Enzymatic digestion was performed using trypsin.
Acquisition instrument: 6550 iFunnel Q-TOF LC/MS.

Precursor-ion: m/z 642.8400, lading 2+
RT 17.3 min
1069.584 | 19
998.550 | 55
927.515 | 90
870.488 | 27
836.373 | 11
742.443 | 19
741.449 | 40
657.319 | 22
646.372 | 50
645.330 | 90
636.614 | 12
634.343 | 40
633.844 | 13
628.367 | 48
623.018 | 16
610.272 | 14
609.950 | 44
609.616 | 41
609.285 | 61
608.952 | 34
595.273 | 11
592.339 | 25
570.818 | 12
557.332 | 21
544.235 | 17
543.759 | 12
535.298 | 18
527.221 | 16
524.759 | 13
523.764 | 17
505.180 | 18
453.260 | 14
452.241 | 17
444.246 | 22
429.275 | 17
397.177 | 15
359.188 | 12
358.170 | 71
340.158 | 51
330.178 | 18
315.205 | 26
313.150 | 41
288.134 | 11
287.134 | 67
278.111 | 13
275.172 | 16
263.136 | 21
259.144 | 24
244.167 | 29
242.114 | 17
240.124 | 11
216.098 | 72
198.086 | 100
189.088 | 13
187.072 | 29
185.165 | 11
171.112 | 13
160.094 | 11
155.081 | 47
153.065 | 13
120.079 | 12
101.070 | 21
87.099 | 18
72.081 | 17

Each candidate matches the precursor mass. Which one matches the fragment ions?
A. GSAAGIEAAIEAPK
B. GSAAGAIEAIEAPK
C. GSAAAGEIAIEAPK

C

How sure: very strong, 99%
What each peak is: GE internal 187.072; b3-H2O 198.086; b3 216.098; y2 244.167; b4 287.134; y3 315.205; a5 330.178; b5-H2O 340.158; b5 358.170; b6-H2O 397.177; y4 444.246; y11^2+ 535.298; b7 544.235; y5 557.332; y12^2+ 570.818; y6 628.367; p-H2O^2+ 633.844; b8 657.319; y7 741.449; y8 870.488; y9 927.515; y10 998.550; y11 1069.584